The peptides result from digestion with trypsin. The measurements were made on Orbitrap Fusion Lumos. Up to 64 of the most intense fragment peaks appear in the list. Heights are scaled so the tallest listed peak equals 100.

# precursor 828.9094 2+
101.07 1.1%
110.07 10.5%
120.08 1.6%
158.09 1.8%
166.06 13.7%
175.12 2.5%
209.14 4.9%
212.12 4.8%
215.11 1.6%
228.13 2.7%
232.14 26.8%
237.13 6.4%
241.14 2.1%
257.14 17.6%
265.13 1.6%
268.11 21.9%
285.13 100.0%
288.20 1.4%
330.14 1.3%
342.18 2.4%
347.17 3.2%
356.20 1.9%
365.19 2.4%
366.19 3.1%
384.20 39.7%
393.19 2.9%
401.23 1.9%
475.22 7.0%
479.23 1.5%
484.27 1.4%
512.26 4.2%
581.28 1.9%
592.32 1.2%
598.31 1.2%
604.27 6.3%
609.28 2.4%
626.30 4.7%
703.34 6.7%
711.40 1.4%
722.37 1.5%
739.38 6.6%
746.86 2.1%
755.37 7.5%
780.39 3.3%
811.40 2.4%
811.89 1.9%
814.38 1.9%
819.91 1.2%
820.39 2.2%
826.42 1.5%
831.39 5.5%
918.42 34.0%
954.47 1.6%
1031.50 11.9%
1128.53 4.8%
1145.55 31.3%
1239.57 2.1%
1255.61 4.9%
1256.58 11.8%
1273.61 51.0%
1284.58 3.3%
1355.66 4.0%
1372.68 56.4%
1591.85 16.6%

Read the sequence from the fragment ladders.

The neutral mass calculated from the precursor m/z 828.9094 and charge 2+ is 1655.804 Da.

The y series goes from the C-terminus, and its starting value is water plus a proton (19.018):
y1 175.12: +156.10 = R
y2 232.14: +57.02 = G
y3 347.17: +115.03 = D
y4 475.22: +128.05 = Q
y5 604.27: +129.05 = E
y6 703.34: +99.07 = V
y7 831.39: +128.05 = Q
y8 918.42: +87.03 = S
y9 1031.50: +113.08 = L/I
y10 1145.55: +114.05 = N
y11 1273.61: +128.06 = Q
y12 1372.68: +99.07 = V
What is left from the last y ion to MH+: 284.13 = a gap, perhaps F + H

b series | from N-terminus | start H+ (1.007):
b2 285.13: +284.12 = a gap, perhaps F + H
b3 384.20: +99.07 = V
b4 512.26: +128.06 = Q
b5 626.30: +114.04 = N
b6 739.38: +113.08 = L/I
b7 826.42: +87.04 = S
b8 954.47: +128.05 = Q

So far the sequence reads [284.12]VQNLSQVEQDGR, with masses in place of the unread parts. L stands for leucine or isoleucine, which have the same mass.

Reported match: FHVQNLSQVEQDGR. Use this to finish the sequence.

Gap 284.12 -> FH (284.127)
Its calculated mass is 1655.802 Da, and the precursor gives 1655.804.

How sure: 0.99
Explained peaks: b2 285.13; y12 1372.68; y11 1273.61; b3 384.20; y8 918.42; y10 1145.55; y2 232.14; a2 257.14; y9 1031.50; y11-NH3 1256.58; immonium H 110.07; y13^2 755.37; y4 475.22; y6 703.34; b6 739.38; internal-HV 237.13; y5 604.27; y7 831.39; internal-HV-CO 209.14; y11-H2O 1255.61; y10-NH3 1128.53; b5 626.30; b4 512.26; y12-NH3 1355.66; y3 347.17; b3-H2O 366.19; internal-VQ 228.13; y1 175.12; internal-VQN 342.18; internal-HVQ 365.19; b5-NH3 609.28; prec-NH3^2 820.39; y13-NH3^2 746.86; y1-NH3 158.09; b8 954.47; y2-NH3 215.11; immonium F 120.08; internal-HVQN 479.23; b6-NH3 722.37; b7 826.42; a4 484.27; y3-NH3 330.14; prec-H2O^2 819.91; immonium Q 101.07